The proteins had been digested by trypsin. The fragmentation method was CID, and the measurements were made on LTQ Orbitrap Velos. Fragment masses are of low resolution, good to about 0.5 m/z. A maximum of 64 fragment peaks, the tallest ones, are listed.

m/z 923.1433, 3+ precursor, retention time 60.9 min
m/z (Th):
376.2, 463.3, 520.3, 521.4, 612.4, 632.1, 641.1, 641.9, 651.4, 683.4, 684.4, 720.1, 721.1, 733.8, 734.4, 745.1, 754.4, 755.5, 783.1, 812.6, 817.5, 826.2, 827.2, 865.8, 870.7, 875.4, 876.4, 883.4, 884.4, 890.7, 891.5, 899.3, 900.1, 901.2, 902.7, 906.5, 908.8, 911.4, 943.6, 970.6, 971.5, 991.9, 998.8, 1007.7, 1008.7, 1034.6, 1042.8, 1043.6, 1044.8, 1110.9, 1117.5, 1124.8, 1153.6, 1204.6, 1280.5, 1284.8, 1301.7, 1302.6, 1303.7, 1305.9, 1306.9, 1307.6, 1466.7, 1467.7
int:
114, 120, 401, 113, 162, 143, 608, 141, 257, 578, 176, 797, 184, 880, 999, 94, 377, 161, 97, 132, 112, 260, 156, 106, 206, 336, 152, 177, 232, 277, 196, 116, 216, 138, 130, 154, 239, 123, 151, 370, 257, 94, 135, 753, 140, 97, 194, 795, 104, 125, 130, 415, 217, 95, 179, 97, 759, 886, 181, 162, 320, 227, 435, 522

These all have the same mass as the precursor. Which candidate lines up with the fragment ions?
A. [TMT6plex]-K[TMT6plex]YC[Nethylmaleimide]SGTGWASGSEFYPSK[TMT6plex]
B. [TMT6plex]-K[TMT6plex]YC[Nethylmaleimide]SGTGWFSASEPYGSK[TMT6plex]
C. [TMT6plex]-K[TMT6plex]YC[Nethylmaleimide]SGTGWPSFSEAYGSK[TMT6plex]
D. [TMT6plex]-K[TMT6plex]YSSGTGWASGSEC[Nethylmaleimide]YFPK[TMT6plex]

Answer: C
Matched b and y fragment ions: 11 for A, 13 for B, 21 for C and 3 for D.

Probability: 99%
Fragment assignments: 376.2 is y1 | 463.3 is y2 | 520.3 is y3 | 683.4 is y4 | 754.4 is y5 | 883.4 is y6 | 970.6 is y7 | 1117.5 is y8 | 1204.6 is y9 | 1301.7 is y10 | 651.4 is y10²⁺ | 612.4 is b6²⁺ | 1280.5 is b7 | 641.1 is b7²⁺ | 1466.7 is b8 | 733.8 is b8²⁺ | 826.2 is b10²⁺ | 899.3 is b11²⁺ | 1007.7 is b13²⁺ | 1042.8 is b14²⁺ | 1124.8 is b15²⁺ | 521.4 is y3 M+1 | 684.4 is y4 M+1 | 755.5 is y5 M+1 | 971.5 is y7 M+1